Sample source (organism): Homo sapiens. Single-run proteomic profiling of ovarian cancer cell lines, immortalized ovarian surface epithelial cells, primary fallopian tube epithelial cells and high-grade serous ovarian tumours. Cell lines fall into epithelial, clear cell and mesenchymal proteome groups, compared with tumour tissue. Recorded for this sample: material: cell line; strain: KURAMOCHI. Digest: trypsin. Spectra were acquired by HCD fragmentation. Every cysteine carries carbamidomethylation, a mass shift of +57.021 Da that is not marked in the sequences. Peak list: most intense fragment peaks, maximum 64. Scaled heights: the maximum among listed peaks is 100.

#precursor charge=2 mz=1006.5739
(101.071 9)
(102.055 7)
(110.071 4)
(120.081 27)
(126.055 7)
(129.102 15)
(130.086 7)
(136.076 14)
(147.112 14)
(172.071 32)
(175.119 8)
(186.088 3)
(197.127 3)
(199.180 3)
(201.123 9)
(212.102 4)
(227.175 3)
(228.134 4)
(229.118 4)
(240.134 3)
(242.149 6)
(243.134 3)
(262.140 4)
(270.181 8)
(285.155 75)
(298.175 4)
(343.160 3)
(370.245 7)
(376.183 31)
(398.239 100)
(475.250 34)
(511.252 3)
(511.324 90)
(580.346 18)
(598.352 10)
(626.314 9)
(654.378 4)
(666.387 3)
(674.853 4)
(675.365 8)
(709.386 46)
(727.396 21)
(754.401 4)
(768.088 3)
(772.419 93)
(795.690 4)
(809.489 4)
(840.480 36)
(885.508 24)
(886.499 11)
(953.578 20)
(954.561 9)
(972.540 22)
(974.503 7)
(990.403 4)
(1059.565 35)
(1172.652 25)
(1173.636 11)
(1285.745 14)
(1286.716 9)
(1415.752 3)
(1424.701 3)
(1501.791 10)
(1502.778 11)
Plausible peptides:
#1 [+43.0058]-QIIISEIISSLPSIVNDK | firm
Elemental formula: C89H154N22O30
Monoisotopic mass: 2011.1201 Da
Precursor error: +6.5 ppm
Share of listed intensity explained: 78%
Bond coverage: 16 of 17
From protein: Pumilio homolog 3 (PUM3, Q15397)
Species: Homo sapiens
Precursor neutral mass: 2011.133 Da
Fragment annotation:
y(1) 147.112
y(2) 262.140
y(3) 376.183
y(4) 475.250
y(6) 675.365
y(7) 772.419
y(8) 885.508
y(9) 972.540
y(10) 1059.565
y(11) 1172.652
y(12) 1285.745
b(1) 172.071
b(2) 285.155
b(3) 398.239
b(4) 511.324
b(5) 598.352
b(6) 727.396
b(7) 840.480
y(1)-H2O 129.102
y(1)-NH3 130.086
y(7)-H2O 754.401
b(5)-H2O 580.346
b(6)-H2O 709.386
a(3) 370.245
int II-CO 199.180
int IS 201.123
int II 227.175
int EI 243.134
int SLP 298.175
int PSIVND 626.314
imm Q 101.071
imm E 102.055